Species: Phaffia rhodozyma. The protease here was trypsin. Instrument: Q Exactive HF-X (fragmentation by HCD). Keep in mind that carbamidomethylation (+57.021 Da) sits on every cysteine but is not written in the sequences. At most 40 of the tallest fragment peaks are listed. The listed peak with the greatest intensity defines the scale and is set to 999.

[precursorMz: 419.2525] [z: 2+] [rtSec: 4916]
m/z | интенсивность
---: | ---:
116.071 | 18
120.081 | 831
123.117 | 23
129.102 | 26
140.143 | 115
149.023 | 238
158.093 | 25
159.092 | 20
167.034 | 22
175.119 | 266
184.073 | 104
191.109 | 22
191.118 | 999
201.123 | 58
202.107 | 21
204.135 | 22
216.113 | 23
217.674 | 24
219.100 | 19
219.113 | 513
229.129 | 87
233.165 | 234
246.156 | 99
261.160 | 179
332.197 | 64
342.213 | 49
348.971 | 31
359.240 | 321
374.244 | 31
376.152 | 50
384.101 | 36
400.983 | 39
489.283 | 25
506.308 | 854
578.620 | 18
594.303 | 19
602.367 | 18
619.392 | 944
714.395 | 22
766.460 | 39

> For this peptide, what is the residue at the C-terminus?
Arginine [R].

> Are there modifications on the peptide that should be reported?
Modifications to report: none.

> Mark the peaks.
120.08 immonium F; 158.09 y1-NH3; 175.12 y1; 191.12 a2; 219.11 b2; 229.13 y2-NH3; 233.17 int. FL-CO; 246.16 y2; 261.16 int. FL; 332.20 b3; 342.21 y3-NH3; 359.24 y3; 374.24 int. LFI; 489.28 y4-NH3; 506.31 y4; 602.37 y5-NH3; 619.39 y5; 766.46 y6

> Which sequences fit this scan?
AFLFIAR (very high)

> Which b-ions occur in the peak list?
b2 and b3.

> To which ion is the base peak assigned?
The identity of the m/z 191.118 peak is a2: the first 2 residues (AF), charge 1+, minus CO.

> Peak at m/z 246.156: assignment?
The peak at m/z 246.156 comes from y2, that is, the last 2 residues (AR), charge 1+.